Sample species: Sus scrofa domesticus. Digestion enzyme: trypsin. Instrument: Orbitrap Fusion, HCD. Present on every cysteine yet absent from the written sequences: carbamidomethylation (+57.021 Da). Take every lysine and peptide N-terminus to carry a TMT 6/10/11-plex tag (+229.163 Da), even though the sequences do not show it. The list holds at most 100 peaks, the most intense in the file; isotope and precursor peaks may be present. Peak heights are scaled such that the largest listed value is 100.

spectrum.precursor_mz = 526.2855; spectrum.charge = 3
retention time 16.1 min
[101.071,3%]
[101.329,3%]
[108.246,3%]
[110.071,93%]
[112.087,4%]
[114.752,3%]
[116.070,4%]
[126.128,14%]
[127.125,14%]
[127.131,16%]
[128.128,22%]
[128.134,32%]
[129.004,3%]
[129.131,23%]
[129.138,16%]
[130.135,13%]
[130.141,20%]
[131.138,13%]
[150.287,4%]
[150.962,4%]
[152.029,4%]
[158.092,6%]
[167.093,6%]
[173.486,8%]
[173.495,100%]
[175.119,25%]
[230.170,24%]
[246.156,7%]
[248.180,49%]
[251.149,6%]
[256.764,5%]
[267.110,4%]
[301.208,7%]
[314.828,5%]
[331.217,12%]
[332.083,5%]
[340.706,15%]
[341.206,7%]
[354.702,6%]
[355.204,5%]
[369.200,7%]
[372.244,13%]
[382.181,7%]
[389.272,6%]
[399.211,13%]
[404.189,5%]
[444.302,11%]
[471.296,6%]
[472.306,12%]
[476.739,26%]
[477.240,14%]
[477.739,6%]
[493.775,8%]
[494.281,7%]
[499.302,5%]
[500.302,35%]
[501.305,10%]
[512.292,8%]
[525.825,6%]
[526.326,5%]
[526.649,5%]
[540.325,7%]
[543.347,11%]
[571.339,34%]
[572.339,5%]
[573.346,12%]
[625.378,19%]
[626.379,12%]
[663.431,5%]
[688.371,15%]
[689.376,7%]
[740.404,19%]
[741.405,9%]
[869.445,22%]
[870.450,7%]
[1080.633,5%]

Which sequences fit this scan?
AAQAHEDIIHSR
Confidence in the match: confident

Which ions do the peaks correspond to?
y(1) (175.12); y(3) (399.21); y(4) (512.29); y(5) (625.38); y(6) (740.40); y(7) (869.45); b(1) (301.21); b(2) (372.24); b(3) (500.30); b(4) (571.34); b(5)(2+) (354.70); b(7)(2+) (476.74); y(1)-NH3 (158.09); y(3)-NH3 (382.18); y(4)-H2O (494.28); a(3) (472.31); a(4) (543.35); int(IH) (251.15); int(HE) (267.11); imm Q (101.07); imm H (110.07); imm R-NH3 (112.09); tag ion (230.17); tag reporter (126.13); tag reporter (127.13); tag reporter (127.13); tag reporter (128.13); tag reporter (128.13); tag reporter (129.13); tag reporter (129.14); tag reporter (130.14); tag reporter (130.14); tag reporter (131.14); b(5)(2+) M+1 (355.20); b(7)(2+) M+1 (477.24); b(7)(2+) M+2 (477.74); b(3) M+1 (501.31); b(4) M+1 (572.34); y(5) M+1 (626.38); y(6) M+1 (741.41); y(7) M+1 (870.45)

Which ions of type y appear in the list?
y1, y3, y4, y5, y6 and y7.

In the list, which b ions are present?
b1, b2, b3, b4, b5 and b7.

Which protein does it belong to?
Quinone oxidoreductase (CRYZ, Q0MVN8), residues 308 to 319.

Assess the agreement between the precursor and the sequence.
Since the calculated m/z is 526.2846, the error works out to +1.7 ppm.